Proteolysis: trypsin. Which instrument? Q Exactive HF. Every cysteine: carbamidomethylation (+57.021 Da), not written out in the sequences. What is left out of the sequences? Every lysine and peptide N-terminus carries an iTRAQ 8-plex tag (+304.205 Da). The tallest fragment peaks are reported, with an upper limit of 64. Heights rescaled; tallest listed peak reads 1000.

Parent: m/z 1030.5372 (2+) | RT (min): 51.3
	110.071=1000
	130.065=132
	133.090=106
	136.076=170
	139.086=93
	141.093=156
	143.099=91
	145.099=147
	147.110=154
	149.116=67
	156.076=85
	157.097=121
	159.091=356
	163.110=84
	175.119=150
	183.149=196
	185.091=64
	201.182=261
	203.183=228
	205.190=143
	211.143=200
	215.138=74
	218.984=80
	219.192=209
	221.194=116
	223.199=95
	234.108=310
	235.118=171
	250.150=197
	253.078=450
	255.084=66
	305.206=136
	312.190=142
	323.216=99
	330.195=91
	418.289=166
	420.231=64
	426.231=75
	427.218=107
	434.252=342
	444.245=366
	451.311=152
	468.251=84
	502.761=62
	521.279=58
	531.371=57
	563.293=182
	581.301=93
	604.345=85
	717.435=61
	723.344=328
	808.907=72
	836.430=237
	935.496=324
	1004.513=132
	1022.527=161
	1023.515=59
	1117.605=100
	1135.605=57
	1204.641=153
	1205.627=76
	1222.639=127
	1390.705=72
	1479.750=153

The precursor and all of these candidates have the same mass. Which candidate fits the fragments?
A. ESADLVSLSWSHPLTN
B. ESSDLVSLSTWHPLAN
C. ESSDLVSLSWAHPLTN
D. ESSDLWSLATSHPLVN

ESSDLVSLSWAHPLTN, candidate C.

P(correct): 0.99
Ion assignments:
110.071: H immonium
159.091: W immonium
183.149: PL-CO internal
211.143: PL internal
215.138: LT internal
234.108: y2
235.118: HP internal
312.190: PLT internal
426.231: y4-H2O
427.218: y4-NH3
434.252: b1
444.245: y4
521.279: b2
563.293: y10(2+)
581.301: y5
723.344: b4
808.907: b12(2+)
836.430: b5
935.496: b6
1004.513: b7-H2O
1022.527: b7
1117.605: b8-H2O
1135.605: b8
1204.641: b9-H2O
1222.639: b9
1390.705: b10-H2O
1479.750: b11